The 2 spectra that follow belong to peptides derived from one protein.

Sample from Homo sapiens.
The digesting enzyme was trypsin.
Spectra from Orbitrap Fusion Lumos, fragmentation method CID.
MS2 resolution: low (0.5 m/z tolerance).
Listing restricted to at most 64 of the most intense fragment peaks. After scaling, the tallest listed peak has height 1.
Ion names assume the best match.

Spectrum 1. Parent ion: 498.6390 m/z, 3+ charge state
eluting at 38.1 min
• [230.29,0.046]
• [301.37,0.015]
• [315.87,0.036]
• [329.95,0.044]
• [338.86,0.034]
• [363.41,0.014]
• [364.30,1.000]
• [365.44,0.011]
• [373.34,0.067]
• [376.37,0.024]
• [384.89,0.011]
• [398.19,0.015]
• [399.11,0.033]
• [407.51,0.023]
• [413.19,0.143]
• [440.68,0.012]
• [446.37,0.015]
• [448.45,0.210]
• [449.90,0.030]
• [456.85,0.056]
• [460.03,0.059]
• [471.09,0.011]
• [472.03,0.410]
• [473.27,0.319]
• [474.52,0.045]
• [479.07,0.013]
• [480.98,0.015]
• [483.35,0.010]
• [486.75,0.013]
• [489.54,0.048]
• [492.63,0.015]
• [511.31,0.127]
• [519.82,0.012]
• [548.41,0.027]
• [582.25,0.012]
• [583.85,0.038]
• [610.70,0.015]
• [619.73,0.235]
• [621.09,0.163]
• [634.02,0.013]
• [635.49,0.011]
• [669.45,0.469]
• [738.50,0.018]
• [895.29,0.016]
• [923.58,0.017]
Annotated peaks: y1 +K(tmt) at 376.37; y4 +PVP at 669.45; b2^2 +(tmt)-AK(tmt) at 329.95; b5^2 +S(ph)PV at 511.31; y5-H3PO4 at 738.50; y6-H3PO4^2 at 548.41; b3-H3PO4^2 at 364.30; b5-H3PO4 at 923.58; b3^2 or b4-H3PO4^2 at 413.19
Putative peptide: (tmt)-AK(tmt)S(ph)PVPK(tmt)
Confidence: confident

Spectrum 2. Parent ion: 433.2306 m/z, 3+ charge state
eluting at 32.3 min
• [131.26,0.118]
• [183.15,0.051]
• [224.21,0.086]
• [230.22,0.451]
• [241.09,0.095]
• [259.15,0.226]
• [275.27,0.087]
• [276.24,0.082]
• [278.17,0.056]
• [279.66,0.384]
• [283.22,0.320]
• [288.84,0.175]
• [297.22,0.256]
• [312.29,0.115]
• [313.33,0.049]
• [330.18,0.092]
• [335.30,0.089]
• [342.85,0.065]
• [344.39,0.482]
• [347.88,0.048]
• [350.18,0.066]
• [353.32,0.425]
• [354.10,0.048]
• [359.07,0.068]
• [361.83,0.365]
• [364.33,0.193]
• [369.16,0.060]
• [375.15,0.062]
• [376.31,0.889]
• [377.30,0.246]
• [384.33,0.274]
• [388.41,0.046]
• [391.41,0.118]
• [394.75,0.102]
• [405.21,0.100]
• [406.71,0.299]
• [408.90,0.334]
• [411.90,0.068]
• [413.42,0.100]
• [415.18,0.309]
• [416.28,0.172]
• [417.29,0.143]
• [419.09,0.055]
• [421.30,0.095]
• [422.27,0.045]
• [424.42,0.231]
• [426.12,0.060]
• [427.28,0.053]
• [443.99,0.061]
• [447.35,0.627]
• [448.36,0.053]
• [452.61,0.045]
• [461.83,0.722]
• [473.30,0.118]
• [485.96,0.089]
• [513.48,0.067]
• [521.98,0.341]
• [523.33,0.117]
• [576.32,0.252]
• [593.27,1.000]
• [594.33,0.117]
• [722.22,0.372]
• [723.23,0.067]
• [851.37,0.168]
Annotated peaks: y1 +K(tmt) at 376.31; y2 +A at 447.35; y2^2 at 224.21; y3 +E at 576.32; y3^2 at 288.84; y4^2 +E at 353.32; b3 +(tmt)-S(ph)PV at 593.27; b4 +E at 722.22; b4^2 at 361.83; b5 +E at 851.37; b5^2 at 426.12; b6^2 +A at 461.83; a1 at 369.16; y2 M+1 at 448.36; b3 M+1 at 594.33; b4 M+1 at 723.23
Putative peptide: (tmt)-S(ph)PVEEAK(tmt)
Confidence: probable

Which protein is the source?
Neurofilament medium polypeptide (NEFM, P07197).

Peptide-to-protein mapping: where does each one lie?
AKSPVPK (613-619), SPVEEAK (685-691).

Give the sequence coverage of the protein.
The sequence coverage is 14 of 916 residues, equal to 2%.